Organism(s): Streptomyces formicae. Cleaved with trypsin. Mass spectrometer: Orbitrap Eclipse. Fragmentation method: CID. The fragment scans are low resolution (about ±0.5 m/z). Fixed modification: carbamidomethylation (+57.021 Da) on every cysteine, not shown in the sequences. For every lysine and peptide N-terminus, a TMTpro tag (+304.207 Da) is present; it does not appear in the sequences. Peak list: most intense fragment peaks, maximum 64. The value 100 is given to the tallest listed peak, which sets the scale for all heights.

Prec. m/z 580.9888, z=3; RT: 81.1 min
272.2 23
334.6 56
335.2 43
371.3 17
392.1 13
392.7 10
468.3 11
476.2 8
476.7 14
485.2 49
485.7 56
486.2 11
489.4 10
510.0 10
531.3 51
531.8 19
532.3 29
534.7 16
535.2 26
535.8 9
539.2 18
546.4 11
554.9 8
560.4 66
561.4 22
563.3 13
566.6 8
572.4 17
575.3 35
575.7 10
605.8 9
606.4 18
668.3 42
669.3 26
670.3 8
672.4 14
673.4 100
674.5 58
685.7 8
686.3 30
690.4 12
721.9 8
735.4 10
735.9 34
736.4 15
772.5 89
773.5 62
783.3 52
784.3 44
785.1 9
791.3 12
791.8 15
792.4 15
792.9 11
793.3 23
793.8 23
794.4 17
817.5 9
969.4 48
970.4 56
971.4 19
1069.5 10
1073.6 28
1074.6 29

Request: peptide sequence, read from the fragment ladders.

The precursor at m/z 580.9888, charge 3+, has a neutral mass of 1739.945 Da.

From the C-terminus, the y series, with water plus one proton (19.018) as its origin:
y2 272.2: +253.2 = a gap consistent with P + R
y3 371.3: +99.1 = V
y4 531.3: +160.0 = C(+57.02)
y5 668.3: +137.0 = H
y6 783.3: +115.0 = D
y7 969.4: +186.1 = W
Intact peptide (MH+) less the final y ion: 771.6 = a gap (residues unknown)

b series, read from the N-terminus, beginning at a proton (1.007):
b2 489.4: +488.4 = a gap consistent with A + L/I, or P + S, after taking off the terminal +304.21
b3 560.4: +71.0 = A
b4 673.4: +113.0 = L/I
b5 772.5: +99.1 = V
b7 1073.6: +301.1 = a gap consistent with D + W

What the steps support is [gap 488.4]ALVWDHCV[gap 253.2]; they leave the rest open. L stands for leucine or isoleucine, which have the same mass.

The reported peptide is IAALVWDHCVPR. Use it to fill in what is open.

488.4 = [TMTpro]-IA (calculated 488.328)
253.2 = PR (calculated 253.154)
Total: 1739.947 Da calculated, 1739.945 Da from the precursor.

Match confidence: very strong, 99%
Identified fragments:
- 272.2: y2
- 334.6: y5^2+
- 371.3: y3
- 392.1: y6^2+
- 476.2: y7-18^2+
- 485.7: y7^2+
- 489.4: b2
- 531.3: y4
- 534.7: y8^2+
- 560.4: b3
- 561.4: b3 isotope
- 575.3: prec-18^3+
- 605.8: b8^2+
- 668.3: y5
- 673.4: b4
- 686.3: b9^2+
- 735.9: b10^2+
- 772.5: b5
- 783.3: y6
- 969.4: y7
- 1073.6: b7